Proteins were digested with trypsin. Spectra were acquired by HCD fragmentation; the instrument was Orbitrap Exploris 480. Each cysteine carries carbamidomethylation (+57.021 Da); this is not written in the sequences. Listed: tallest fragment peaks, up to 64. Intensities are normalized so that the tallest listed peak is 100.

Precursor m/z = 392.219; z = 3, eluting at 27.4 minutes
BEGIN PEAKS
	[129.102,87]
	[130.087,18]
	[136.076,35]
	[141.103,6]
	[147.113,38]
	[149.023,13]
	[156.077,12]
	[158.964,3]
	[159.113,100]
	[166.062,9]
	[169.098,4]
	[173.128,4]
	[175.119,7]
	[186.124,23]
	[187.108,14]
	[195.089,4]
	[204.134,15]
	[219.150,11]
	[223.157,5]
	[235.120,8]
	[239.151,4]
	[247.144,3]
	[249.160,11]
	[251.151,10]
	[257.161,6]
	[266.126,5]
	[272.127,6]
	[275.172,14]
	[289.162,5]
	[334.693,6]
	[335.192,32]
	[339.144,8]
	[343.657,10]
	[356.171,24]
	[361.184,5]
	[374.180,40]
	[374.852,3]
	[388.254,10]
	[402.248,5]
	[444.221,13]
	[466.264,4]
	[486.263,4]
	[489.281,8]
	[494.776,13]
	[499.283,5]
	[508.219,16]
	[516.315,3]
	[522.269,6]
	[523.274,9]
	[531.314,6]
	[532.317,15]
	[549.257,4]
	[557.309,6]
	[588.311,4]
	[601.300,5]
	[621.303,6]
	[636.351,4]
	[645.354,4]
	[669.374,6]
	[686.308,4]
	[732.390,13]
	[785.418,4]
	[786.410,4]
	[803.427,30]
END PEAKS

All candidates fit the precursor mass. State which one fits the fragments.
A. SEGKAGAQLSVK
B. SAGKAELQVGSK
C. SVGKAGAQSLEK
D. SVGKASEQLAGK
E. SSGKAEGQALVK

Option: D; peptide: SVGKASEQLAGK. In terms of matched b and y ions, the counts are 2 for A, 2 for B, 7 for C, 12 for D and 1 for E.

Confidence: 99%
Peak identities: 147.11 = y1; 204.13 = y2; 275.17 = y3; 388.25 = y4; 516.32 = y5; 645.35 = y6; 732.39 = y7; 803.43 = y8; 466.26 = y9^2; 494.78 = y10^2; 187.11 = b2; 486.26 = b10^2; 129.10 = y1-H2O; 130.09 = y1-NH3; 186.12 = y2-H2O; 257.16 = y3-H2O; 499.28 = y5-NH3; 785.42 = y8-H2O; 169.10 = b2-H2O; 159.11 = a2